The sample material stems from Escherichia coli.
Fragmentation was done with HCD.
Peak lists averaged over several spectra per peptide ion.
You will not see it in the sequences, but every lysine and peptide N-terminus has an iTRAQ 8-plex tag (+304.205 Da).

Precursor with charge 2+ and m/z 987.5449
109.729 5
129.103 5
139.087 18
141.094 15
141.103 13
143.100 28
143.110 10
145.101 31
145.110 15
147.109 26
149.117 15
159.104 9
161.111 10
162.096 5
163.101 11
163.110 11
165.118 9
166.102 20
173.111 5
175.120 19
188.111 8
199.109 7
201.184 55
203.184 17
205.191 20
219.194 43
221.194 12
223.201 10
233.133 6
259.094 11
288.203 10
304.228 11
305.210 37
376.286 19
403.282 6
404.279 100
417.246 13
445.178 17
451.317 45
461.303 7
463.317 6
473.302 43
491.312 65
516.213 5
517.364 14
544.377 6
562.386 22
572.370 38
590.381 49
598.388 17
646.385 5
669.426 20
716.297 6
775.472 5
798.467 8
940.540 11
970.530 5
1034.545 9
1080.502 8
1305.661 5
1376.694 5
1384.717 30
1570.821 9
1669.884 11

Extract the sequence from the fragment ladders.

Precursor (2+) at m/z 987.5449: neutral mass 1973.075 Da.

Starting from water plus a proton (19.018), the y series reads from the C-terminus:
y1 451.317: +432.299 = K(+304.21)
y2 598.388: +147.071 = F
y3 669.426: +71.038 = A
y4 798.467: +129.041 = E
y6 940.540: +142.073 = possibly A + A
y 1384.717: +444.177 = an unresolved gap
y 1570.821: +186.104 = a gap consistent with S + V
What is left from the last y ion to MH+: 403.26 = V with the terminal +304.21

For the b series, read from the N-terminus and start from a proton (1.007):
b1 404.279: +403.272 = V with the terminal +304.21
b2 491.312: +87.033 = S
b3 590.381: +99.069 = V
b 1034.545: +444.164 = an unresolved gap
b 1305.661: +271.116 = a gap consistent with D + R
b 1376.694: +71.033 = A
From the end of the b ladder to the whole peptide (MH+, less water): 579.38 = a gap consistent with F + K(+304.21)

These steps get as far as VSV[444.164][142.073]EAFK, leaving the gaps open.

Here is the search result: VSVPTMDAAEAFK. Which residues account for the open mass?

PTMD accounts for the 444.164 gap (calc. 444.168).
AA accounts for the 142.073 gap (calc. 142.074).
Total: 1973.075 Da calculated, 1973.075 Da from the precursor.

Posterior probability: 0.99
Ions assigned: {"404.279": "b1", "491.312": "b2", "590.381": "b3", "451.317": "y1", "473.302": "b2-H2O", "572.370": "b3-H2O", "305.210": "tag ion", "1384.717": "y10", "562.386": "a3", "669.426": "y3", "376.286": "a1", "598.388": "y2", "445.178": "internal PTMD", "940.540": "y6", "1034.545": "b7", "1570.821": "y12", "798.467": "y4", "199.109": "internal PT", "463.317": "a2", "1305.661": "b10", "1376.694": "b11", "516.213": "internal PTMDA"}